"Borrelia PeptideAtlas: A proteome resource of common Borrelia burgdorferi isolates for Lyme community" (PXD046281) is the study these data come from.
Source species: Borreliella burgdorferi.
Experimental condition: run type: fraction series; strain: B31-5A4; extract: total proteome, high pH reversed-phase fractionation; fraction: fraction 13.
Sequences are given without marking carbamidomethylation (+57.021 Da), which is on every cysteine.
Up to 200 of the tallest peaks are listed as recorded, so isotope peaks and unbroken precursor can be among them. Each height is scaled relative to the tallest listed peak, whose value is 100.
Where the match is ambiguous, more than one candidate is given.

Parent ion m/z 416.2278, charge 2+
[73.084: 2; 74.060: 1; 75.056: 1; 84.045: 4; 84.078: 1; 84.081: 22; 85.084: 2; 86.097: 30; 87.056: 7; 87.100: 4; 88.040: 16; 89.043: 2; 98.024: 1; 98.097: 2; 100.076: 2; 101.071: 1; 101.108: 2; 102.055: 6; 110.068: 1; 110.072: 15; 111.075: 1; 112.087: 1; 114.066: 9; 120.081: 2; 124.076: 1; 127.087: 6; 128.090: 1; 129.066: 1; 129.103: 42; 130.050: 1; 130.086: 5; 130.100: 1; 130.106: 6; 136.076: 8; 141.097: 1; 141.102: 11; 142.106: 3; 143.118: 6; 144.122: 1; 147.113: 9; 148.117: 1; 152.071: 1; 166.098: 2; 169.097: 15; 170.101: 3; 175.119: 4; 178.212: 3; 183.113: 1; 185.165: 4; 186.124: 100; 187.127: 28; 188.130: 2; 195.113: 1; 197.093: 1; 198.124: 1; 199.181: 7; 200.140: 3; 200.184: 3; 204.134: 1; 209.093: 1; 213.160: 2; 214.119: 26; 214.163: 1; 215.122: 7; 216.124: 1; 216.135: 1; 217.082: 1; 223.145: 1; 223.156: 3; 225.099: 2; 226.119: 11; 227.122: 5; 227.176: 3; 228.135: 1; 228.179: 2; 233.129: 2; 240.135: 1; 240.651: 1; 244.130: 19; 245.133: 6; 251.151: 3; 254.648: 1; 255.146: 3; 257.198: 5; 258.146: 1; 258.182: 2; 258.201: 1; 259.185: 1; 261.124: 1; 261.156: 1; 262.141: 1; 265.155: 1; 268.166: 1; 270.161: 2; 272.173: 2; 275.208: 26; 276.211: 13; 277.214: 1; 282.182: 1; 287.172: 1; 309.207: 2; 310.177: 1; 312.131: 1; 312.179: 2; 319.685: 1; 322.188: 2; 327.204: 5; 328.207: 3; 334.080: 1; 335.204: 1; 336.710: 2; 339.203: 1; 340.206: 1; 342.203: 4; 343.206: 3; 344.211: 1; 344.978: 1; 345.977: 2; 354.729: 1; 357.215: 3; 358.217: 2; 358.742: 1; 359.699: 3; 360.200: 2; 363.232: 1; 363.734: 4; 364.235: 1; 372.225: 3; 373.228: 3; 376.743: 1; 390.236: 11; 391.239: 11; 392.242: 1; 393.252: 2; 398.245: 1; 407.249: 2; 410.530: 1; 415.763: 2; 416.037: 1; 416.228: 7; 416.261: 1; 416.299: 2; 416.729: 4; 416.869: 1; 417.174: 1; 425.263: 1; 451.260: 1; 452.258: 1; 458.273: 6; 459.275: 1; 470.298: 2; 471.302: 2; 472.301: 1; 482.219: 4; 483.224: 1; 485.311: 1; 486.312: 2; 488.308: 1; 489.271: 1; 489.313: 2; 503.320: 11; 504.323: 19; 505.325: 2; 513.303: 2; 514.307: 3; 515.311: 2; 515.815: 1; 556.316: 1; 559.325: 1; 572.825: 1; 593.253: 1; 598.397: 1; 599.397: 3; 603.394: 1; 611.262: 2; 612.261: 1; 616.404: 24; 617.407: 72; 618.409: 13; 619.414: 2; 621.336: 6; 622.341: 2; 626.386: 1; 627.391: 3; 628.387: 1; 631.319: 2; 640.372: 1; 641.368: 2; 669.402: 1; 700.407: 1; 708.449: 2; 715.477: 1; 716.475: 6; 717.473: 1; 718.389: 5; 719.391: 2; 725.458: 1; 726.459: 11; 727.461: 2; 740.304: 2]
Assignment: NVLDN[Deamidated]KK
Assignment confidence: 0.90
Other candidates: -
Modifications: deamidation on N5
Theoretical neutral mass: 830.4498 Da
Error: -10.5 ppm
Explained intensity: 42%
Bonds covered: 5 of 6
Measured neutral mass: 830.441 Da
Peak annotations: 147.113 (y1 +K); 275.208 (y2 +K); 390.236 (y3 +N[Deamidated]); 214.119 (b2 +NV); 327.204 (b3 +L); 129.103 (y1-H2O); 130.086 (y1-NH3); 257.198 (y2-H2O); 258.182 (y2-NH3); 372.225 (y3-H2O); 244.130 (y4-H2O²⁺); 197.093 (b2-NH3); 310.177 (b3-NH3); 87.056 (a1); 186.124 (a2); 416.228 (precursor²⁺); 84.081 (immonium K-NH3); 86.097 (immonium L/I); 88.040 (immonium D); 101.108 (immonium K); 85.084 (immonium K-NH3+i); 87.100 (immonium L/I+i); 89.043 (immonium D+i); 148.117 (y1+i); 187.127 (a2+i); 188.130 (a2+2i); 215.122 (b2+i); 216.124 (b2+2i); 258.201 (y2-H2O+i); 416.729 (precursor²⁺+i)